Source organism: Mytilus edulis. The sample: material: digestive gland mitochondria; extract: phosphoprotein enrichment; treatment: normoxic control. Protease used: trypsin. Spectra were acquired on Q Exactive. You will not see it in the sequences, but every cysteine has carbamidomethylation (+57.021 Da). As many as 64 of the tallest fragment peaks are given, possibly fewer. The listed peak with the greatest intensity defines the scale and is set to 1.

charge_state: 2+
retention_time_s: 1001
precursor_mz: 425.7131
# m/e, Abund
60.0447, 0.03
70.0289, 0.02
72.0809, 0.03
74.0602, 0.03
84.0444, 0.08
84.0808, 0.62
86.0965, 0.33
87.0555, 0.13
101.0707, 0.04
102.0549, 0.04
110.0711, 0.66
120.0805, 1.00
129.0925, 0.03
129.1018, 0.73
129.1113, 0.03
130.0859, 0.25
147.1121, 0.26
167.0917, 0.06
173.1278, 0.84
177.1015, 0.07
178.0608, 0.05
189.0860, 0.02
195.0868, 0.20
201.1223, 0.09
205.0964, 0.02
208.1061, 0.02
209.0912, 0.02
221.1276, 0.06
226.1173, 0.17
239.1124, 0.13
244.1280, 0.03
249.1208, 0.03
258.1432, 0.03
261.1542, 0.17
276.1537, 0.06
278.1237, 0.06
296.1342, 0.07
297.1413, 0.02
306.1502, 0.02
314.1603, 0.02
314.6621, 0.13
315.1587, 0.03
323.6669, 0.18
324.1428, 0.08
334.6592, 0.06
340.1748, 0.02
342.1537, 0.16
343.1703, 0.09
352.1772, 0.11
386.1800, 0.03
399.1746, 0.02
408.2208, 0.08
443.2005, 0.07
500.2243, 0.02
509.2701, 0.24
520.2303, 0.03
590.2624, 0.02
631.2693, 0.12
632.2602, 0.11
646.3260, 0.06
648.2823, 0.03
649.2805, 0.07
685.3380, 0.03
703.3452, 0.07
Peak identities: 120.0805: F immonium, 129.1018: y1-H2O, 110.0711: H immonium, 84.0808: K-NH3 immonium, 147.1121: y1, 130.0859: y1-NH3, 509.2701: y4, 195.0868: GH internal, 323.6669: y5++, 261.1542: y2, 342.1537: b3, 314.6621: y5-H2O++, 239.1124: HT internal, 87.0555: N immonium, 352.1772: y6++, 343.1703: y6-H2O++, 324.1428: b3-H2O, 408.2208: y3, 443.2005: b4, 703.3452: y6, 296.1342: GHT internal, 177.1015: a2, 221.1276: TF-CO internal, 278.1237: GHT-H2O internal, 646.3260: y5, 167.0917: GH-CO internal, 249.1208: TF internal, 244.1280: y2-NH3, 685.3380: y6-H2O, 386.1800: HTF internal, 74.0602: T immonium, 314.1603: a3, 500.2243: HTFN internal, 205.0964: b2, 590.2624: b5
Peptide: FGHTFNK
Chance of being right: 99%
Modified residues: none
Mass error: -2.0 ppm
Matched intensity: 71%
Cleavages seen: 6 of 6
Protein's organism: Mytilus edulis
Neutral mass: 849.412 Da